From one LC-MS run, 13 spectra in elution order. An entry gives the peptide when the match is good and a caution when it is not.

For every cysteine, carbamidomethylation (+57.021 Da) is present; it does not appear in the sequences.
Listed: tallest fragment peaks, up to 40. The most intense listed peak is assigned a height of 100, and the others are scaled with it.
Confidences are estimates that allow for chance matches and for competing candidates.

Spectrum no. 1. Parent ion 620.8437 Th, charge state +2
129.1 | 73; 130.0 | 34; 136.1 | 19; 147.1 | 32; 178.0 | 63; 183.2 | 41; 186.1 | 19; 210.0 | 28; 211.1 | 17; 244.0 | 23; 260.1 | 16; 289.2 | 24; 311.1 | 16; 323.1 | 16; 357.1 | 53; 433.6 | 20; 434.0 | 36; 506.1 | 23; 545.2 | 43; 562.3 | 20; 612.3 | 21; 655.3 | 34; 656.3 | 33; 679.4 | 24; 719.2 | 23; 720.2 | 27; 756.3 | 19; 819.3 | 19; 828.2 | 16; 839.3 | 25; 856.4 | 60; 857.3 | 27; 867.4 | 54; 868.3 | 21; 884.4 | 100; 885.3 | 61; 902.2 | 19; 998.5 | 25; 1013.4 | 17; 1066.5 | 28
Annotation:
129.1	y(1)-H2O
136.1	immonium Y
147.1	y(1)
260.1	y(2)
357.1	y(3)
545.2	b(4)-NH3
562.3	b(4)
679.4	y(6)
756.3	b(6)
867.4	b(7)-NH3
868.3	b(7)-NH3 iso1
884.4	b(7)
885.3	b(7) iso1
998.5	y(8)
1066.5	a(9)
Hits:
1) QNYRPPQPLK (0.99)
Monoisotopic mass: 1239.6724 Da
Precursor error: +0.4 ppm
Cleavages seen: 6 of 9
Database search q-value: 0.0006
Order not shown by the fragments: Q1-N2, Y3-R4

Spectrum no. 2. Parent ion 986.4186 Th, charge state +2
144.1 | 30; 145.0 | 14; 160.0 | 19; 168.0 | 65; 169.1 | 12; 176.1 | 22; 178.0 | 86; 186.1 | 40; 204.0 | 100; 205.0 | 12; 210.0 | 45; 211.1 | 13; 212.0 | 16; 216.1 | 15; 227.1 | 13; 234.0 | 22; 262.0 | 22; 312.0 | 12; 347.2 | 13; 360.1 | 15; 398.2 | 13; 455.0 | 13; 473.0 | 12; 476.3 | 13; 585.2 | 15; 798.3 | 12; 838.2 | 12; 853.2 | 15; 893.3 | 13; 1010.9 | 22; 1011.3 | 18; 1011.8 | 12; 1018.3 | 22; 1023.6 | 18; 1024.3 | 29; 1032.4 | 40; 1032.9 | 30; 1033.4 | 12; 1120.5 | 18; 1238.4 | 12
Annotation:
216.1	a(3)
262.0	y(2)
1018.3	y(10)
Hits:
1) SGVEEPEPEPEATEGDGDK (0.60)

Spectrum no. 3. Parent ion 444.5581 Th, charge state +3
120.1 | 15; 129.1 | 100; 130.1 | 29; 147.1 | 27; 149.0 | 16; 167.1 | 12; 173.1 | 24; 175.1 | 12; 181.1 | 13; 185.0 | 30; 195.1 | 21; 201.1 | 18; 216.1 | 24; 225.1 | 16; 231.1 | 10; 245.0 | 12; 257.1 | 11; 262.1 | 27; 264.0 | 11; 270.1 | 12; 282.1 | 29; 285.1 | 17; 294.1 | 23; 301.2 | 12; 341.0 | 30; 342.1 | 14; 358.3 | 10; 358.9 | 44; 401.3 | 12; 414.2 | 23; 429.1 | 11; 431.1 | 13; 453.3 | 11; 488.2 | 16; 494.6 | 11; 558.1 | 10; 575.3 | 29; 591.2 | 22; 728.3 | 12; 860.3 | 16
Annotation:
120.1	immonium F
129.1	y(1)-H2O
147.1	y(1)
216.1	y(3)^2
231.1	b(2)
294.1	y(2)
431.1	y(3) or y(8)^2
488.2	y(4)
494.6	y(9)^2
575.3	y(5)
860.3	y(8)
Hits:
1) DDLKGDLSGHFK (0.99)
Monoisotopic mass: 1330.6517 Da
Precursor error: +0.6 ppm
Cleavages seen: 8 of 11
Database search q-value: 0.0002
Order not shown by the fragments: G5-L7

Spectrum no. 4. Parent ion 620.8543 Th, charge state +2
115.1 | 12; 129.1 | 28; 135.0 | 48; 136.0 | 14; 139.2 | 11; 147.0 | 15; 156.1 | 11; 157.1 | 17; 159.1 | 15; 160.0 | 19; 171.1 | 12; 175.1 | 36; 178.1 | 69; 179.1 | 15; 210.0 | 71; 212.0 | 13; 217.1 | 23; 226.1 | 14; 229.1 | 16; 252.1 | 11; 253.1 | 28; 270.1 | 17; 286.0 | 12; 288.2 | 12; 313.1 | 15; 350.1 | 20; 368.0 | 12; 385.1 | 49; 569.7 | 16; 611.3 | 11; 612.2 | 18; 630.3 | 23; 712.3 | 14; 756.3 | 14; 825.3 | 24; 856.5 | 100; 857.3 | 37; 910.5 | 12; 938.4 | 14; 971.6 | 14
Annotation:
157.1	y(1)-H2O
175.1	y(1)
252.1	b(2)-H2O
253.1	b(2)-NH3
270.1	b(2)
286.0	y(2)-NH3
368.0	b(3)-NH3
385.1	b(3)
611.3	b(5)
630.3	y(5)
712.3	b(6)
825.3	b(7)
856.5	y(7)
857.3	y(7) iso1
910.5	a(8)
938.4	b(8)
971.6	y(8)
Hits:
1) LRDPETLIQR (0.99)
Monoisotopic mass: 1239.6935 Da
Precursor error: +0.4 ppm
Cleavages seen: 7 of 9
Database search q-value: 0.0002
Order not shown by the fragments: L1-R2, P4-E5

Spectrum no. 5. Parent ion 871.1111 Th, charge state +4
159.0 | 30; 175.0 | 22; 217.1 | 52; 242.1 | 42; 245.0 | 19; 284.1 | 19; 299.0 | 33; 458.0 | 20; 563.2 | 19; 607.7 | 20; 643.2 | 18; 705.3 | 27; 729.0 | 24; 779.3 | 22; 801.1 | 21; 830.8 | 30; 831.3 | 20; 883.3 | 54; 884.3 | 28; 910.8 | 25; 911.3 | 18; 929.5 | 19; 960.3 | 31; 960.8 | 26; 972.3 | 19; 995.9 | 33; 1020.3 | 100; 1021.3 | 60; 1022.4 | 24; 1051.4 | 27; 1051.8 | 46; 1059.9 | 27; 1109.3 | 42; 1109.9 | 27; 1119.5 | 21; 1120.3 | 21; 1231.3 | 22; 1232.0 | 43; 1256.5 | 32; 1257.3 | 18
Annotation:
159.0	immonium W
175.0	y(1)
242.1	b(2)
563.2	y(5)
607.7	y(14)^3
643.2	b(6)
705.3	y(6)-H2O
830.8	y(13)^2
831.3	b(15)^2
883.3	y(7)
884.3	y(7) iso1
910.8	y(14)^2
960.3	y(15)^2
995.9	y(16)^2
1020.3	y(8) or b(9)
1051.8	y(26)^3
1059.9	y(17)^2
1109.3	y(18)^2
1119.5	y(9)
1231.3	y(20)^2 or b(21)^2
1256.5	y(10)
1257.3	y(10) iso1
Hits:
1) LQSGAWGCCPFVQAVCCEDHVHCCPSGFR (0.99)
Monoisotopic mass: 3480.4137 Da
Precursor error: +0.4 ppm
Cleavages seen: 14 of 28
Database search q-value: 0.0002
Order not shown by the fragments: L1-Q2, G4-W6, G7-F11, C17-D19, V21-H22, P25-F28

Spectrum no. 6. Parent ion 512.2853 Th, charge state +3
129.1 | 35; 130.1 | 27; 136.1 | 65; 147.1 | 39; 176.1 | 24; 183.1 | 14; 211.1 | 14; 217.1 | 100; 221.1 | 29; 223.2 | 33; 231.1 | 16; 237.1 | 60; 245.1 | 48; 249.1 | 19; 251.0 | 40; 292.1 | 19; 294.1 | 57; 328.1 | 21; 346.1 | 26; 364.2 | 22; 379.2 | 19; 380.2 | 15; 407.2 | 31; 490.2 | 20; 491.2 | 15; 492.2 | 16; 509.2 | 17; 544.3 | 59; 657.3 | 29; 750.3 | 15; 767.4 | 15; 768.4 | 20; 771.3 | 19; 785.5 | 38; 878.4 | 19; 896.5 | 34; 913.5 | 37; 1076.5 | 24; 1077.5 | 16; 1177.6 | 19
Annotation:
129.1	y(1)-H2O
136.1	immonium Y
147.1	y(1)
183.1	a(2)
211.1	b(2)
294.1	y(2)
407.2	y(3)
544.3	y(4)
657.3	y(5)
750.3	b(6)
768.4	y(6)-NH3
785.5	y(6)
878.4	b(7)
913.5	y(7)
1076.5	y(8)
1077.5	y(8) iso1
1177.6	y(9)
Hits:
1) IPFTYQQLHIFK (0.99)
Monoisotopic mass: 1533.8344 Da
Precursor error: -0.2 ppm
Cleavages seen: 10 of 11
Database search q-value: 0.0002
Order not shown by the fragments: I1-P2

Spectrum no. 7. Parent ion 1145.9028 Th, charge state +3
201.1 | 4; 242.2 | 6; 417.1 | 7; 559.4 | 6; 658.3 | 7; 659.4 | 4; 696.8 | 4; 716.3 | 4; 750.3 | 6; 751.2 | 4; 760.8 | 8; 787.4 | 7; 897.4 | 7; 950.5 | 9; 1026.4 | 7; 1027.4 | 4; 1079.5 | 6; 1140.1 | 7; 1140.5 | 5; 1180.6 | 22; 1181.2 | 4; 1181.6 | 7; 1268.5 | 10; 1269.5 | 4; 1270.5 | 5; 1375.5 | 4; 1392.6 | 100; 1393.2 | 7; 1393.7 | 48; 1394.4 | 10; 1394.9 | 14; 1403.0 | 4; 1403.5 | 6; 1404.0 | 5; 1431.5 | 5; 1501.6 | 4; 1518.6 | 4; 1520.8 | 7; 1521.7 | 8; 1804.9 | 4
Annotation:
417.1	b(4)
559.4	y(5)
658.3	y(6)
696.8	y(12)^2
716.3	b(12)^2
750.3	b(7)-H2O
760.8	y(13)^2
787.4	y(7)
897.4	b(8)
950.5	y(8)
1026.4	b(9)
1027.4	b(9) iso1
1079.5	y(9)
1140.5	b(10)
1180.6	y(10)
1268.5	b(11)
1269.5	b(11) iso1
1270.5	y(22)^2
1375.5	y(12)-NH3
1392.6	y(12)
1394.4	y(24)-H2O^2 or y(24)-NH3^2
1403.0	y(24)^2
1431.5	b(12)
1501.6	b(13)-NH3
1518.6	b(13)
1520.8	y(13)
1521.7	y(13) iso1
1804.9	y(16)
Hits:
1) TSIDLTHEENQYSIGNLKPDTEYEVALISR (0.99)
Monoisotopic mass: 3434.6842 Da
Precursor error: +0.7 ppm
Cleavages seen: 17 of 29
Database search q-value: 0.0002
Order not shown by the fragments: T1-D4, L5-T6, H7-E8, G15-L17, P19-D20, A26-R30

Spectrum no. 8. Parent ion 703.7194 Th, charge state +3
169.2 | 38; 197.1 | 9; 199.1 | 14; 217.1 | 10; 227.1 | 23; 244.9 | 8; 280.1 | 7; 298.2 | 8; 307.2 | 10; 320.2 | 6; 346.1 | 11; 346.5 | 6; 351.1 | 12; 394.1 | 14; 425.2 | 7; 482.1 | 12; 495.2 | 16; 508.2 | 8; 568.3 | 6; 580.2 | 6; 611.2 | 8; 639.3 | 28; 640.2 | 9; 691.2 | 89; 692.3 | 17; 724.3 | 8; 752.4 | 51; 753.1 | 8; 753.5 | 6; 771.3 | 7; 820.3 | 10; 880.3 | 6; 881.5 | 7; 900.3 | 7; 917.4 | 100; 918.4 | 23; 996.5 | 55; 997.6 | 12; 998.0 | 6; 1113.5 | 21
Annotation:
307.2	y(2)
320.2	b(7)^2
346.1	y(6)^2
351.1	b(4)-NH3
394.1	y(3)
425.2	b(9)^2
495.2	y(4)
508.2	b(6)-H2O
611.2	a(7)
639.3	b(7)
640.2	b(7) iso1
691.2	y(6)
692.3	y(6) iso1
752.4	b(8)
820.3	y(7)
900.3	y(8)-NH3
917.4	y(8)
918.4	y(8) iso1
996.5	b(10)
997.6	b(10) iso1
1113.5	y(10)
Hits:
1) KAAPASILPFPVPEPVTSCK (0.99)
Monoisotopic mass: 2108.1340 Da
Precursor error: +1.1 ppm
Cleavages seen: 10 of 19
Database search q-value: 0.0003
Order not shown by the fragments: K1-I7, P11-V12, P15-V16, C19-K20

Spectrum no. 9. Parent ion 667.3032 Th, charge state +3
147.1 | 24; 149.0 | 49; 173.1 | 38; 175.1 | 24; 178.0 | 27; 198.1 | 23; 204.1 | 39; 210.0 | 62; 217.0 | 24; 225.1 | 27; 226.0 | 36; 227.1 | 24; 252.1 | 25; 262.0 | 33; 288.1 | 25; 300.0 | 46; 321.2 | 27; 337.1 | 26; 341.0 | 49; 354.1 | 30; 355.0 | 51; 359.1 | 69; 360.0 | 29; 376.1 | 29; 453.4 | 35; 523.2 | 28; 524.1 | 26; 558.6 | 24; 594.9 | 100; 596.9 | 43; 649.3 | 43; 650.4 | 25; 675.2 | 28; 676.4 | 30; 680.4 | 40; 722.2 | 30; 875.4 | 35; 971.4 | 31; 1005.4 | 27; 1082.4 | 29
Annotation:
147.1	y(1)
204.1	y(2)
262.0	b(2)
359.1	b(3)-NH3
376.1	b(3)
675.2	b(6)
680.4	y(6)
971.4	y(8)
Hits:
1) TCNPSDILQMCSFLEGK (0.90)
Monoisotopic mass: 1998.8849 Da
Precursor error: +1.4 ppm
Cleavages seen: 7 of 16
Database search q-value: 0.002
Order not shown by the fragments: T1-C2, P4-D6, I7-Q9, M10-C11, S12-E15

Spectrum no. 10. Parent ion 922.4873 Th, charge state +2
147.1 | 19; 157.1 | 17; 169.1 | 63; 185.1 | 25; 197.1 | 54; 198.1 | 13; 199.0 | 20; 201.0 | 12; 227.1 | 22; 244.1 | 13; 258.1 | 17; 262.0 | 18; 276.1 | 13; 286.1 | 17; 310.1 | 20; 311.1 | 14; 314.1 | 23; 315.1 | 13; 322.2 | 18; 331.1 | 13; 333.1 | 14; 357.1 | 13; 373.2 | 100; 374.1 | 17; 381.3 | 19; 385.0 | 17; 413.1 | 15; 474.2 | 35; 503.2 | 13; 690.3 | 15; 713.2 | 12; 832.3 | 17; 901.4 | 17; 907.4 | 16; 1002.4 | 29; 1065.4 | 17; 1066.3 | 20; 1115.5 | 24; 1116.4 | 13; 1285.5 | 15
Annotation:
147.1	y(1)
157.1	a(2)
185.1	b(2)
258.1	y(2)-H2O
276.1	y(2)
373.2	y(3)
374.1	y(3) iso1
381.3	b(4)-H2O
832.3	y(7)
1002.4	y(9)
1115.5	y(10)
1116.4	y(10) iso1
1285.5	y(12)
Hits:
1) ALLTCAVLGLCLADPEK (0.99)
Monoisotopic mass: 1842.9583 Da
Precursor error: +0.9 ppm
Cleavages seen: 8 of 16
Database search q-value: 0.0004
Order not shown by the fragments: A1-L2, L3-C5, A6-V7, G9-L10, C11-D14

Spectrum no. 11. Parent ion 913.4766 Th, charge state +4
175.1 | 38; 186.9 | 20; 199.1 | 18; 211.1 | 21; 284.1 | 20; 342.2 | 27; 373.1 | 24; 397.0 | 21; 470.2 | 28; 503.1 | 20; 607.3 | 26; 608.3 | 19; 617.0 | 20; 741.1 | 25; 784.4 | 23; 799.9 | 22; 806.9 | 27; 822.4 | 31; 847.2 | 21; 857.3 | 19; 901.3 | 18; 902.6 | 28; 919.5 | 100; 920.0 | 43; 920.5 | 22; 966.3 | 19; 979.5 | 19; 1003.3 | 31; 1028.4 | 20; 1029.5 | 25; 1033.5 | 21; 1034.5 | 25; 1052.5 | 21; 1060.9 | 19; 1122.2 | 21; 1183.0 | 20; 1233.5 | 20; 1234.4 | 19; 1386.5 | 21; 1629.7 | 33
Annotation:
175.1	y(1)
211.1	b(2)
342.2	b(3)
607.3	y(5)
822.4	y(7)
919.5	y(8)
920.0	y(17)-H2O^2
1033.5	y(9)
1183.0	y(22)^2
1233.5	y(11)
1234.4	y(11) iso1
1629.7	y(15)
Hits:
1) LPMIQLGFCIIHAENGVKPEGLSLNPSQFLGDR (0.90)
Monoisotopic mass: 3649.8749 Da
Precursor error: +0.7 ppm
Cleavages seen: 10 of 32
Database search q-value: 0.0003
Order not shown by the fragments: L1-P2, I4-I11, H12-K18, P19-L22, S23-L24, S27-Q28, F29-D32

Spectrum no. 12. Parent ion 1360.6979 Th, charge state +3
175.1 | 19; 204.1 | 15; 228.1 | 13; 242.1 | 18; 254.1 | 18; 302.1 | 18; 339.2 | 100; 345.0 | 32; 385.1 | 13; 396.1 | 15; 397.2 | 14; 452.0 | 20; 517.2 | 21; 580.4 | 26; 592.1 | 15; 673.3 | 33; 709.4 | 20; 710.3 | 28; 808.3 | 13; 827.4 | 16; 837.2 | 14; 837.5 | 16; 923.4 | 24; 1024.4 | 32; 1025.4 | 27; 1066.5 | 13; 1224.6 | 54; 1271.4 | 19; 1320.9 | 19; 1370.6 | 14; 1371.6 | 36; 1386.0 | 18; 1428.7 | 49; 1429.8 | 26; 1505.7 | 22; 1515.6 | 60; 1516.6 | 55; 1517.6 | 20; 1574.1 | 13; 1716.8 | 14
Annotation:
175.1	y(1)
339.2	b(3)
452.0	b(4)
517.2	y(4)
580.4	b(5)
673.3	y(6)
709.4	b(6)
808.3	y(15)^2
923.4	y(8)
1024.4	y(9)
1224.6	y(11)
1371.6	y(12)
1428.7	y(13) or b(27)^2
1515.6	y(14)
1516.6	y(14) iso1
Hits:
1) (-17.03)-QVQLQESGPSLVKPSQTLSLTCTVSGFSLTSYGVGWVR (0.90)
Monoisotopic mass: 4079.0674 Da
Precursor error: +1.1 ppm
Cleavages seen: 13 of 37
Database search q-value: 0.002
Order not shown by the fragments: Q1-Q3, S7-T23, S25-G26, S28-L29, S31-Y32, G33-V34, G35-V37

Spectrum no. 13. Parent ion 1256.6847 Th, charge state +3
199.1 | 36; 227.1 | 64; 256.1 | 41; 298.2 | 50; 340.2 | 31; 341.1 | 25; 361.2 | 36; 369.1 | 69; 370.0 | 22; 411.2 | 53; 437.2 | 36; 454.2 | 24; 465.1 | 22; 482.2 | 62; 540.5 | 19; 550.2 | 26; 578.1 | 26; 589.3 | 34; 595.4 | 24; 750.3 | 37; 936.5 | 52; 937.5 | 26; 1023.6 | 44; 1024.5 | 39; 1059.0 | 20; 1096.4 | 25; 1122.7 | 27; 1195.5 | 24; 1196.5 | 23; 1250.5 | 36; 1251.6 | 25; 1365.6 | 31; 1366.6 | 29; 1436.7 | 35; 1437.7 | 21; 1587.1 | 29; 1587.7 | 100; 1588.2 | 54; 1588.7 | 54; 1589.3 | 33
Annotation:
199.1	a(2)
227.1	b(2)
298.2	b(6)^2
340.2	b(3)
361.2	y(3)
589.3	y(5)
595.4	b(6)
936.5	y(8)
937.5	y(8) iso1
1023.6	y(9)
1122.7	y(10)
1365.6	y(12)
1366.6	y(12) iso1
1436.7	y(13)
1437.7	y(13) iso1
1587.7	y(30)^2
Hits:
1) LLILAAPPVGNIGDCSVVSTIQLADQVSPHLLDVSR (0.90)
Monoisotopic mass: 3767.0291 Da
Precursor error: +0.8 ppm
Cleavages seen: 10 of 35
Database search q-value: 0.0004
Order not shown by the fragments: L4-A6, P7-L23, D25-Q26, P29-L31, L32-D33, V34-R36

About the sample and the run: The digest was prepared with trypsin. Fragmentation method: HCD. Fragments were measured at unit resolution, so match them within 0.5 m/z.